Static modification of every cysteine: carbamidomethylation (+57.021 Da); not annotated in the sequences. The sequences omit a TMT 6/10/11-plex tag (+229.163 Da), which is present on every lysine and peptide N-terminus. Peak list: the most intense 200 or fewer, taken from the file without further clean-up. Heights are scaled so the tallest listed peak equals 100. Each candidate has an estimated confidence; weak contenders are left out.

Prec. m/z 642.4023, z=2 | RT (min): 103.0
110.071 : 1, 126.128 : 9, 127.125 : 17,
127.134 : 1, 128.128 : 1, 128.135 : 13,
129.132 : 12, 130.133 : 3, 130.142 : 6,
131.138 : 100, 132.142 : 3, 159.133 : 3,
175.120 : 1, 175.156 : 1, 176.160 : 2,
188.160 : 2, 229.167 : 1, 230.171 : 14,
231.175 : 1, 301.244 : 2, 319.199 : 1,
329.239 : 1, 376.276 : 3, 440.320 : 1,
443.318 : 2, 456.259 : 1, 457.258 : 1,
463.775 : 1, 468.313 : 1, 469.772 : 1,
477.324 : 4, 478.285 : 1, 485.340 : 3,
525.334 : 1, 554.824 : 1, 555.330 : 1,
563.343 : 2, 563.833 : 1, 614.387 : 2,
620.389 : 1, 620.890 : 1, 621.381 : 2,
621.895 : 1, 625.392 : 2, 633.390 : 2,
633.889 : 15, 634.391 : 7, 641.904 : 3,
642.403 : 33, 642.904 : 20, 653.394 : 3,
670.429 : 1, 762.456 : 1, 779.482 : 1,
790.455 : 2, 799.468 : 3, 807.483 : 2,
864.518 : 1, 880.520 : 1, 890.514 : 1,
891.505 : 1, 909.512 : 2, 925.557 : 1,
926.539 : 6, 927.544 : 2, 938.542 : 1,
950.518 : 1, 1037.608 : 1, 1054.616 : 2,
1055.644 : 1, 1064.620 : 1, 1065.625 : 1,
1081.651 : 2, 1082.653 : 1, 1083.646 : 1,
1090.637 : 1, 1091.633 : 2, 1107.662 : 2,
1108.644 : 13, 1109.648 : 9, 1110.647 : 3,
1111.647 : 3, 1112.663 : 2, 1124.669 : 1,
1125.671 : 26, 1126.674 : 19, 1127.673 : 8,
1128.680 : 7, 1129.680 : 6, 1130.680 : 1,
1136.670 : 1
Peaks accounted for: y1 +K 376.276; y2 +T 477.324; y3 +H 614.387; y5 +GQ 799.468; y6^2 +R 478.285; b1 +V 329.239; b2 +R 485.340; b5 +GQH 807.483; y6-NH3 938.542; y6-NH3^2 469.772; b2-NH3 468.313; b3-NH3 525.334; b4-NH3 653.394; b5-NH3 790.455; b6-H2O 890.514; b6-NH3 891.505; a1 301.244; a5 779.482; p-H2O^2 633.390; p-NH3^2 633.889; p^2 642.403; imm H 110.071; intact tag 230.171; tag reporter 126.128; tag reporter 127.125; tag reporter 127.134; tag reporter 128.128; tag reporter 128.135; tag reporter 129.132; tag reporter 130.133; tag reporter 130.142; tag reporter 131.138; tag reporter 13C 132.142; intact tag 13C 231.175; p-NH3^2 13C 634.391; p^2 13C 642.904
Likeliest peptide: VRGQHTK (95%)
PTMs: only the fixed ones | Molecular formula: C50[13C]8H100N16[15N]2O14 | Theoretical neutral mass: 1282.7875 Da | Mass error: +1.9 ppm | Matched intensity: 64% | Residues the ladder does not order: G3-Q4

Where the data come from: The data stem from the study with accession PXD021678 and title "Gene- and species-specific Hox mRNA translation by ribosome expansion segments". Sample species: Mus musculus. Recorded for this sample: strain: C3H/10T1/2; material: cell lysate; extract: 4xS1m aptamer RNA pulldown, RNase A eluate. Cleavage enzyme: trypsin. Instrument: LTQ Orbitrap Elite; fragmentation: HCD.